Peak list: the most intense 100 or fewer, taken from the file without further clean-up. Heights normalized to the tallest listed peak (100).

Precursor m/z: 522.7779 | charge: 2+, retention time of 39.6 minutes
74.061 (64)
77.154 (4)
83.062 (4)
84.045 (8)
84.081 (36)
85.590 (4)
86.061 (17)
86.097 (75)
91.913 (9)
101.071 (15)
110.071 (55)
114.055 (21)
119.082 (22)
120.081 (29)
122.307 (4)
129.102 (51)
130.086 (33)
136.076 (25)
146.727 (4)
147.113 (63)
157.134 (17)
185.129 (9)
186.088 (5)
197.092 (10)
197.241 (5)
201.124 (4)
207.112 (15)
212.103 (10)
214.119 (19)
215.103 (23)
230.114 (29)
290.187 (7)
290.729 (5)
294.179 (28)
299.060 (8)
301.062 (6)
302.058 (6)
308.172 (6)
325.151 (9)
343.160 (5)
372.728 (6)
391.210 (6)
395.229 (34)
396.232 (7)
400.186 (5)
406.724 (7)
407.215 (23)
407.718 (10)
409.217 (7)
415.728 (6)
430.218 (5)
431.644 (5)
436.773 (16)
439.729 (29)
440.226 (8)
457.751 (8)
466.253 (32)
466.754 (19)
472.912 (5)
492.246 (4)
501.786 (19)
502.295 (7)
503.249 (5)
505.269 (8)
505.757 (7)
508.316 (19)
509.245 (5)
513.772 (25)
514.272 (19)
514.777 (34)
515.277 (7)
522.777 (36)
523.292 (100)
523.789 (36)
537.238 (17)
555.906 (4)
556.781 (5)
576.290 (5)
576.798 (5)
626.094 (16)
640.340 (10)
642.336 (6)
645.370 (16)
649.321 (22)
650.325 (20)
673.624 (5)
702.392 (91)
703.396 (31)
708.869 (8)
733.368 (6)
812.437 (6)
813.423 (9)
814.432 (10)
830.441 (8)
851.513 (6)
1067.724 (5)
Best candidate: [Acetyl]-ATQGHLTFK - 0.99
Mods: acetylation on the N-terminus
Molecular formula: C47H73N13O14
Cleavages seen: 8 of 8
Protein match: Zinc finger protein 616 (ZNF616, Q08AN1)
Organism: Homo sapiens
Measured neutral mass: 1043.541 Da
Matched peaks: 74.06 is imm. T | 84.05 is imm. Q-17 | 84.08 is imm. K-17 | 86.06 is a1 | 86.10 is imm. L/I | 101.07 is imm. Q | 110.07 is imm. H | 114.06 is b1 | 120.08 is imm. F | 129.10 is y1-18 | 130.09 is y1-17 | 147.11 is y1 | 186.09 is internal QG | 197.09 is b2-18 | 212.10 is internal TQ-18 | 215.10 is b2 | 230.11 is internal TQ | 294.18 is y2 | 308.17 is internal GHL | 325.15 is b3-18 | 343.16 is b3 | 395.23 is y3 | 396.23 is y3 iso1 | 400.19 is b4 | 406.72 is y7-18^2+ | 407.22 is y7-17^2+ | 407.72 is y7-17^2+ iso1 | 409.22 is internal GHLT | 415.73 is y7^2+ | 466.25 is y8^2+ | 466.75 is y8^2+ iso1 | 508.32 is y4 | 509.25 is a5 | 513.77 is prec-18^2+ | 514.27 is prec-18^2+ iso1 | 522.78 is prec^2+ | 537.24 is b5 | 645.37 is y5 | 702.39 is y6 | 703.40 is y6 iso1 | 733.37 is b7-18 | 812.44 is y7-18 | 813.42 is y7-17 | 830.44 is y7

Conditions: The sample comes from Homo sapiens. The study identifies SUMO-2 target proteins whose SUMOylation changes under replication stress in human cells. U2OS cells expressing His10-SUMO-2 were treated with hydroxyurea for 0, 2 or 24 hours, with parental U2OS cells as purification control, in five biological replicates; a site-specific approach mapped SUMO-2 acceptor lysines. Protein cleavage by trypsin. Fragmentation was done with HCD.